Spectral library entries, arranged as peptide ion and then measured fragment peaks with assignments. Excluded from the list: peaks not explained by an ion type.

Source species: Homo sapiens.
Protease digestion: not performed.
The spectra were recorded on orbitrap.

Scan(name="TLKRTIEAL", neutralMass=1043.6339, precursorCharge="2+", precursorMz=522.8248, mzs=np.array([74.0607, 84.0448, 84.0813, 86.0970, 102.0555, 132.1021, 187.1442, 201.0870, 203.1391, 215.1392, 243.1338, 448.2709, 472.2997, 685.4703, 702.4149, 713.4691, 812.5012, 830.5095, 842.5090, 913.5429, 1044.6398]), intensities=np.array([7, 3, 5, 57, 4, 24, 36, 3, 11, 14, 4, 3, 3, 3, 7, 7, 3, 30, 23, 28, 100]), annotation=["a1", "Imm-E-H2O", "Imm-K-NH3", "Imm-L/I", "Imm-E", "y1", "a2", "EA internal", "y2", "b2", "IE internal", "b8-H2O++", "y8++", "a6", "y6", "b6", "y7-H2O", "y7", "b7", "b8", "prec"])
Certainty: 0.99

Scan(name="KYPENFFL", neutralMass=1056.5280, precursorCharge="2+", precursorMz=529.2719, mzs=np.array([84.0814, 86.0970, 120.0810, 132.1019, 136.0757, 227.1027, 279.1702, 292.1656, 341.1453, 488.2141, 518.2619, 615.2779, 632.3049, 635.2827, 751.3754, 762.3461, 779.3716, 926.4416]), intensities=np.array([3, 27, 100, 24, 4, 3, 13, 2, 8, 15, 1, 7, 11, 3, 8, 13, 16, 3]), annotation=["Imm-K-NH3", "Imm-L/I", "Imm-F", "y1", "Imm-Y", "PE internal", "y2", "b2", "PEN internal", "PENF internal", "b4", "b5-NH3", "b5", "PENFF internal", "a6", "b6-NH3", "b6", "b7"])
Certainty: 0.99

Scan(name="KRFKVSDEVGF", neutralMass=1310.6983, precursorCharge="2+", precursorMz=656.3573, mzs=np.array([102.0556, 120.0812, 166.0867, 223.1080, 285.2040, 431.2521, 536.3009, 647.3552, 659.4365, 861.4968, 990.5367, 1061.6106, 1089.6052, 1146.6262, 1311.7119]), intensities=np.array([2, 3, 3, 3, 1, 2, 2, 3, 2, 4, 26, 21, 53, 14, 100]), annotation=["Imm-E", "Imm-F", "y1", "y2", "b2", "b7++", "b9-H2O++", "prec-H2O++", "b5", "b7", "b8", "a9", "b9", "b10", "prec"])
Certainty: 0.99